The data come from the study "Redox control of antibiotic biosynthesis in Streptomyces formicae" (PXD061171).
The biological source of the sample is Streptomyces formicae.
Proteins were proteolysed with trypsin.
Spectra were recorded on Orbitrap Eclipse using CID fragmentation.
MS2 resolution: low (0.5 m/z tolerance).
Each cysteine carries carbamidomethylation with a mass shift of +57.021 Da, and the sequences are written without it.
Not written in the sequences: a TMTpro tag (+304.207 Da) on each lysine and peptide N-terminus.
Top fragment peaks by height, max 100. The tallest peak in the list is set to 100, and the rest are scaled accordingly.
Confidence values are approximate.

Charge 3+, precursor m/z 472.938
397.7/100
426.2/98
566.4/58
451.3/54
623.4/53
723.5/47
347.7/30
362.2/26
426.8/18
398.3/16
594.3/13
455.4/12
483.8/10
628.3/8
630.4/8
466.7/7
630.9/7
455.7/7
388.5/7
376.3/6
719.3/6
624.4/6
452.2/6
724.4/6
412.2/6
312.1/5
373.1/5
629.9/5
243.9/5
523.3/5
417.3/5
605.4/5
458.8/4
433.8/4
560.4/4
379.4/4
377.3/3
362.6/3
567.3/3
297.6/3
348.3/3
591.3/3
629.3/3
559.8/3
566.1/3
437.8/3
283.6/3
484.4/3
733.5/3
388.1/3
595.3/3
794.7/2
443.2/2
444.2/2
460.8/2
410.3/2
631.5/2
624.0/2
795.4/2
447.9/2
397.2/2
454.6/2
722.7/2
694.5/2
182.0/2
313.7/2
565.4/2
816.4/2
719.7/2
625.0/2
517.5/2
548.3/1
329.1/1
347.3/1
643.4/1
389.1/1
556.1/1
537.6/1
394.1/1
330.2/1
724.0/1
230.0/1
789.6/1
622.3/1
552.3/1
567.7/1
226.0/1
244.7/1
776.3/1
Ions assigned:
y1 451.3
y2 566.4
y3 623.4
y4²⁺ 347.7
y5²⁺ 412.2
b1 376.3
b2 523.3
b3 594.3
b4 723.5
b4²⁺ 362.2
b5²⁺ 397.7
b6²⁺ 426.2
b7²⁺ 483.8
y1 isotope 452.2
y2 isotope 567.3
b3 isotope 595.3
Interpretation: AFAEAGDK
Confidence in the match: 99%
Mods: only the fixed ones
Molecular formula: C51[13C]14H103N11[15N]4O19
Explained intensity: 67%
Bonds covered: 7 of 7
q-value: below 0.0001
Residues the ladder does not order: none